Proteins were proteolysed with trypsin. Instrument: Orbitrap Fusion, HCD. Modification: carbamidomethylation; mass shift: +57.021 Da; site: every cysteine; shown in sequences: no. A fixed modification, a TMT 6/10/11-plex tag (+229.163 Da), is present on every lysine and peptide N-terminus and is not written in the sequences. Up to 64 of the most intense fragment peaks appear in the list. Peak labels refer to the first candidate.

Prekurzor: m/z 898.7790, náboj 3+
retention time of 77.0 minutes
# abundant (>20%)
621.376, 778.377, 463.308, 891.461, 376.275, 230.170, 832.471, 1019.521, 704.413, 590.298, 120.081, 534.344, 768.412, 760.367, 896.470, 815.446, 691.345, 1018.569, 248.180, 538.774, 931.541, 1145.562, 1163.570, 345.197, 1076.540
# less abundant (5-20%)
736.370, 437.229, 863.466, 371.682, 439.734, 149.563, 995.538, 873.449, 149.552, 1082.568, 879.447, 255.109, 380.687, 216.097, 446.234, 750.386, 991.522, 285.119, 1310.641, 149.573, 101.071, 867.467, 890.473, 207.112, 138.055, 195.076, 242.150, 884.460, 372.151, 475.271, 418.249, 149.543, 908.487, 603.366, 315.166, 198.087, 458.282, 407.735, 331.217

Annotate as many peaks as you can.
376.275 [y1 +K]; 463.308 [y2 +S]; 534.344 [y3 +A]; 621.376 [y4 +S]; 768.412 [y5 +M(ox)]; 896.470 [y6 +Q]; 995.538 [y7 +V]; 1082.568 [y8 +S]; 331.217 [b1 +T]; 418.249 [b2 +S]; 475.271 [b3 +G]; 590.298 [b4 +D]; 691.345 [b5 +T]; 778.377 [b6 +S]; 891.461 [b7 +L]; 1019.521 [b8 +Q]; 1076.540 [b9 +G]; 1163.570 [b10 +S]; 1310.641 [b11 +F]; 603.366 [y4-H2O]; 704.413 [y5-CH4SO]; 832.471 [y6-CH4SO]; 879.447 [y6-NH3]; 439.734 [y6-H2O++]; 931.541 [y7-CH4SO]; 1018.569 [y8-CH4SO]; 760.367 [b6-H2O]; 873.449 [b7-H2O]; 1145.562 [b10-H2O]; 750.386 [a6]; 863.466 [a7]; 991.522 [a8]; 198.087 [internal SQ-H2O]; 216.097 [internal SQ]; 242.150 [internal LQ]; 315.166 [internal QSV]; 101.071 [Imm-Q]; 120.081 [Imm-F]; 230.170 [whole tag]

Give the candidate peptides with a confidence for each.
  TSGDTSLQGSFSSQSVQM(ox)SASK - 99%